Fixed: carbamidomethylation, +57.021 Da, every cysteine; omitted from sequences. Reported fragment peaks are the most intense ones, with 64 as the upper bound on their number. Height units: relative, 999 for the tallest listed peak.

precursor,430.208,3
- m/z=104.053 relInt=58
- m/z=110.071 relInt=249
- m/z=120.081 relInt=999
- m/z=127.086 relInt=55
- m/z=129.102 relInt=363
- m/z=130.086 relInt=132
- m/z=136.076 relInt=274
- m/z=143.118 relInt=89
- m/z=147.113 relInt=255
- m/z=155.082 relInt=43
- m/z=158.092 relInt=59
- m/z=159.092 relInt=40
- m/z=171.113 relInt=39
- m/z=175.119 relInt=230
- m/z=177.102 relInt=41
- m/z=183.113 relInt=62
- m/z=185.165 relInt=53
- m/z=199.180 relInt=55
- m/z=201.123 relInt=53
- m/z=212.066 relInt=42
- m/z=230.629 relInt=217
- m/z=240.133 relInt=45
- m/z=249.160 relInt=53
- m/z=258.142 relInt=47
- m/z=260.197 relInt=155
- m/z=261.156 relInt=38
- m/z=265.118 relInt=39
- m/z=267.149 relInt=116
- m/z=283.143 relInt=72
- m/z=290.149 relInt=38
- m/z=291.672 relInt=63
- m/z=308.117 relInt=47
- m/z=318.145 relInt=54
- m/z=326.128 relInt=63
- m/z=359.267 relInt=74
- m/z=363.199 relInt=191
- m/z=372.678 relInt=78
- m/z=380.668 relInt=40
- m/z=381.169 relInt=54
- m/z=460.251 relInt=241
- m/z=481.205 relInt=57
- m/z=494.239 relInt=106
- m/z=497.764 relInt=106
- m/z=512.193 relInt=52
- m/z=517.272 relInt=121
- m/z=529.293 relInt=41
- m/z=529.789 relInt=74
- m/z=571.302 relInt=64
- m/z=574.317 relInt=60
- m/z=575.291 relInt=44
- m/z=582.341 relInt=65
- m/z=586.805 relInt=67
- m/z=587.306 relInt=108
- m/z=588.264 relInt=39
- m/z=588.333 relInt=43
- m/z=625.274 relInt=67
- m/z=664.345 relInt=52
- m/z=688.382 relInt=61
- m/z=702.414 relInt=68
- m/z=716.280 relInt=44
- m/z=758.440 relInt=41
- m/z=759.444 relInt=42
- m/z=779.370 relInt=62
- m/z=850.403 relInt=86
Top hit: LGMHADFGPSTR
Confidence: high, 99%
Alternatives: nothing close
Mods: none
Monoisotopic mass: 1287.6030 Da
Explained intensity: 47%
Protein: PGAP2-interacting protein (NEMVEDRAFT_v1g179127, A7RKW4)
Protein positions: 220-231
Organism: Nematostella vectensis
Precursor neutral mass: 1287.602 Da
Assigned peaks:
175.119 → y1
363.199 → y3
460.251 → y4
230.629 → y4(2+)
517.272 → y5
664.345 → y6
779.370 → y7
850.403 → y8
494.239 → y9(2+)
588.264 → y11(2+)
171.113 → b2
625.274 → b6
158.092 → y1-NH3
143.118 → a2
127.086 → internal GP-CO
155.082 → internal GP
326.128 → internal GMH
104.053 → imm M
110.071 → imm H
120.081 → imm F

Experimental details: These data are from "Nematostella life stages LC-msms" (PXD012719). Organism: Nematostella vectensis. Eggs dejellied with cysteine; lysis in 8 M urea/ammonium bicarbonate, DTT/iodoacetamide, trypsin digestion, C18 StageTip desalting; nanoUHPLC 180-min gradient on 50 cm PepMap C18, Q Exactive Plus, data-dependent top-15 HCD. enzyme=trypsin. The fragmentation method was HCD.